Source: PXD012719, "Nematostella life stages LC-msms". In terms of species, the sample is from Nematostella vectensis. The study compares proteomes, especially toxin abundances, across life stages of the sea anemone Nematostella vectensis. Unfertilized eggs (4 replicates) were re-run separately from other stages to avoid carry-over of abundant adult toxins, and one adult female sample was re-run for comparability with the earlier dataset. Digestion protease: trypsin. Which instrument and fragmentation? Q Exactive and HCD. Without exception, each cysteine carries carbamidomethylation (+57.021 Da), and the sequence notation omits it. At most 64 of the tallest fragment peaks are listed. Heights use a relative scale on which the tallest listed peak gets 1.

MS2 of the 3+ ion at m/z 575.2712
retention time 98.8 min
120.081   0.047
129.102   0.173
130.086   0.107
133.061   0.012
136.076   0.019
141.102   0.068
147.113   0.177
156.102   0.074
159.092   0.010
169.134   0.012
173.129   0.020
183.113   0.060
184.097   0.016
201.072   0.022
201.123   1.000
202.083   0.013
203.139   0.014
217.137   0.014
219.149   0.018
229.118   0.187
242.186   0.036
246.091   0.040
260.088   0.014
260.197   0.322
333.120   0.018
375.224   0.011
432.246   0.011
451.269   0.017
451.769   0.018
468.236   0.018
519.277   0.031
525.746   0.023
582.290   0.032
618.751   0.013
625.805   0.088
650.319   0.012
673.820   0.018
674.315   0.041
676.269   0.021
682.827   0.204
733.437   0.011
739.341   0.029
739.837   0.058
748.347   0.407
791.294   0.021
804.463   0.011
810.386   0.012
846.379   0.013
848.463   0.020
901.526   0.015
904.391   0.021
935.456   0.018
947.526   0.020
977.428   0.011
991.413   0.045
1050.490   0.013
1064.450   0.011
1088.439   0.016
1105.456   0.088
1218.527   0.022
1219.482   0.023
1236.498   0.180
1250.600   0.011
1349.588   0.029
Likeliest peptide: DIMNSIDREMSGDLK (0.99)
Calculated monoisotopic mass: 1722.7917 Da; Matched intensity: 76%; Source protein: Annexin (NEMVEDRAFT_v1g195888, A7T6G0); Location: 193-207; Order not fixed by the main ion series: D1-I2, R8-E9
Fragment annotation:
mz,ion
147.113,y1
260.197,y2
375.224,y3
432.246,y4
519.277,y5
650.319,y6
935.456,y8
468.236,y8^2+
1050.490,y9
525.746,y9^2+
582.290,y10^2+
1250.600,y11
625.805,y11^2+
682.827,y12^2+
748.347,y13^2+
229.118,b2
674.315,b6
1349.588,b12
129.102,y1-H2O
130.086,y1-NH3
242.186,y2-H2O
673.820,y12-H2O^2+
739.341,y13-H2O^2+
739.837,y13-NH3^2+
201.123,a2
202.083,int(NS)
246.091,int(MN)
260.088,int(SGD)
333.120,int(MNS)